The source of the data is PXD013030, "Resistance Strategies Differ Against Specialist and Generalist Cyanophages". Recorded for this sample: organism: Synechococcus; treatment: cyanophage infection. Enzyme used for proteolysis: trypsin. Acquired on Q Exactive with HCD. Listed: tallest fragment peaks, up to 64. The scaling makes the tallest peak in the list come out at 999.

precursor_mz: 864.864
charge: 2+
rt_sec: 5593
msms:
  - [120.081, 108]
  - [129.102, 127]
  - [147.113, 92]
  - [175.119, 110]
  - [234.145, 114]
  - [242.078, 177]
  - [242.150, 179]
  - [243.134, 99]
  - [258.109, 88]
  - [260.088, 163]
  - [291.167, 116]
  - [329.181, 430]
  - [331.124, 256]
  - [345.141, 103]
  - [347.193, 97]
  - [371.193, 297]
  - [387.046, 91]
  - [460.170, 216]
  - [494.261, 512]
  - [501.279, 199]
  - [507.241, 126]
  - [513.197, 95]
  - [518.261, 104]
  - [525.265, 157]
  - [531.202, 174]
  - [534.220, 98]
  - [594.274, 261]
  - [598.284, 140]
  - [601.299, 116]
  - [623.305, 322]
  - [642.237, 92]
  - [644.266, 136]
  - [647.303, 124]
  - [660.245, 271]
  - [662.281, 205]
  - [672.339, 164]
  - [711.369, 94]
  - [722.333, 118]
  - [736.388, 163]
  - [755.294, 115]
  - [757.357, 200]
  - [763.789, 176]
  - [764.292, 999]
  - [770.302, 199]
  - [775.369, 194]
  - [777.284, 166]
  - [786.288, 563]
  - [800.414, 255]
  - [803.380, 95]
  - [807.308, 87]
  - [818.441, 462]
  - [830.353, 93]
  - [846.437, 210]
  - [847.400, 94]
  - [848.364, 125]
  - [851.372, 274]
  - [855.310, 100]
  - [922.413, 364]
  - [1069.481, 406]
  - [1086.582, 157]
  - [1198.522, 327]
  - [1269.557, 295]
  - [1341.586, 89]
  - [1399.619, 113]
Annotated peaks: 147.113 y1 | 234.145 y2 | 507.241 y4 | 594.274 y5 | 722.333 y6 | 851.372 y7 | 922.413 y8 | 1069.481 y9 | 1198.522 y10 | 1269.557 y11 | 260.088 b3 | 331.124 b4 | 460.170 b5 | 531.202 b6 | 660.245 b7 | 807.308 b8 | 129.102 y1-H2O | 242.078 b3-H2O | 513.197 b6-H2O | 642.237 b7-H2O | 258.109 GAE internal | 345.141 EQS internal | 120.081 immonium F
Candidate sequences: {"DSGAEAEFAEQSSE[+57.0215]SK": "70%"}
Observed mass: 1727.713 Da